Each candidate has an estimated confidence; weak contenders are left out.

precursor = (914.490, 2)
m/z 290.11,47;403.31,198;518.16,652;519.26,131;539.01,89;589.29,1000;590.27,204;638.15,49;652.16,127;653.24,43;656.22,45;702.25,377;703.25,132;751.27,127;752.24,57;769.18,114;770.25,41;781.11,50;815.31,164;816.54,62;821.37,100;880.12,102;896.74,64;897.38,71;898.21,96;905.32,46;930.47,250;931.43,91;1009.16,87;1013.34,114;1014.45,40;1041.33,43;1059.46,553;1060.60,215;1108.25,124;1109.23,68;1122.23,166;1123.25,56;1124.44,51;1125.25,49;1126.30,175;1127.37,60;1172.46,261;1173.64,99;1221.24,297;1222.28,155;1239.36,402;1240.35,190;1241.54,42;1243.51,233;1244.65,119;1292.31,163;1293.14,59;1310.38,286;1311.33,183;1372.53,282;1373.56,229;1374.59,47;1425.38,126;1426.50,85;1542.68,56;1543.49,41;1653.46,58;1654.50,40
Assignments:
290.11 y2 +DR
403.31 y3 +L
518.16 y4 +D
589.29 y5 +A
702.25 y6 +I
815.31 y7 +L
930.47 y8 +D
1059.46 y9 +E
1172.46 y10 +I
1243.51 y11 +A
1372.53 y12 +E
1542.68 y14 +GI
821.37 y15++ +V
656.22 b7
769.18 b8 +I
898.21 b9 +E
1013.34 b10 +D
1126.30 b11 +L
1239.36 b12 +I
1310.38 b13 +A
1425.38 b14 +D
1041.33 y9-H2O
638.15 b7-H2O
751.27 b8-H2O
905.32 precursor-H2O++
519.26 y4 iso1
590.27 y5 iso1
703.25 y6 iso1
752.24 b8-H2O iso1
770.25 b8 iso1
931.43 y8 iso1
1014.45 b10 iso1
1060.60 y9 iso1
1127.37 b11 iso1
1173.64 y10 iso1
1240.35 b12 iso1
1244.65 y11 iso1
1311.33 b13 iso1
1373.56 y12 iso1
1426.50 b14 iso1
1543.49 y14 iso1
Best candidate: VSVGIEAIEDLIADLDR
Conf.: very high
Other possibilities: none close
PTMs: none
Calculated mass: 1826.9626 Da
Matched intensity: 79%
Bonds covered: 13 of 16
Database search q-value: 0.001
Protein match: Cystathionine gamma-synthase (cgs, Q9HR98)
Species: Halobacterium salinarum
Observed mass: 1826.965 Da

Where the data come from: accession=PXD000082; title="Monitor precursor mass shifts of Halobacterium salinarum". The study's record names Halobacterium salinarum and Homo sapiens. Sample conditions: strain: NRC-1; material: gas vesicle-depleted cell lysate; medium: complex Halobacterium medium with trace metals (CM+). Protein digestion was performed with trypsin. Instrument: LTQ Orbitrap (fragmentation by CID). Fragment tolerance: 0.5 m/z.